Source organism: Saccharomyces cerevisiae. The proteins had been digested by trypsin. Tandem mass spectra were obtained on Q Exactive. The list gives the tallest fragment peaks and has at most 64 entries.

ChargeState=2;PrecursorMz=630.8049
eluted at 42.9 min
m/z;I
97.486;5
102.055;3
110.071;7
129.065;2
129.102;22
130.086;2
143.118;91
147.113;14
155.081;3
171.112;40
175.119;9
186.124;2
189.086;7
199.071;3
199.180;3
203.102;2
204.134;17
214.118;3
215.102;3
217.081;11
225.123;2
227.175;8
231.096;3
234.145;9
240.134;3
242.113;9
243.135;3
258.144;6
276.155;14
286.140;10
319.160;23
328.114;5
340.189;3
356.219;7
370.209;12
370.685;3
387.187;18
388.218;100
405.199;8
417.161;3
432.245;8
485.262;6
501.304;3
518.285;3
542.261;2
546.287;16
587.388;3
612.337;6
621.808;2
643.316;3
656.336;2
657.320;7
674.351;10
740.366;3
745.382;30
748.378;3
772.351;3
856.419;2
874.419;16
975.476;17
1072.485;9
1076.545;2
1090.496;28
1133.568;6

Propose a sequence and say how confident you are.
1) AVDTEAQNIDGK, near certain

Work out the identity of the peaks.
102.055 -> imm E | 129.102 -> y1-H2O | 130.086 -> y1-NH3 | 143.118 -> a2 | 147.113 -> y1 | 171.112 -> b2 | 186.124 -> y2-H2O | 189.086 -> internal DT-CO | 199.071 -> internal DT-H2O | 203.102 -> internal TE-CO | 204.134 -> y2 | 215.102 -> internal VD | 217.081 -> internal DT | 231.096 -> internal TE | 258.144 -> a3 | 286.140 -> b3 | 319.160 -> y3 | 387.187 -> b4 | 417.161 -> internal DTEA | 432.245 -> y4 | 546.287 -> y5 | 656.336 -> y6-H2O | 657.320 -> y6-NH3 | 674.351 -> y6 | 745.382 -> y7 | 856.419 -> y8-H2O | 874.419 -> y8 | 975.476 -> y9 | 1072.485 -> y10-H2O | 1090.496 -> y10

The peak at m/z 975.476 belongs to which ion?
For m/z 975.476, the assignment is y9: the last 9 residues (TEAQNIDGK), charge 1+.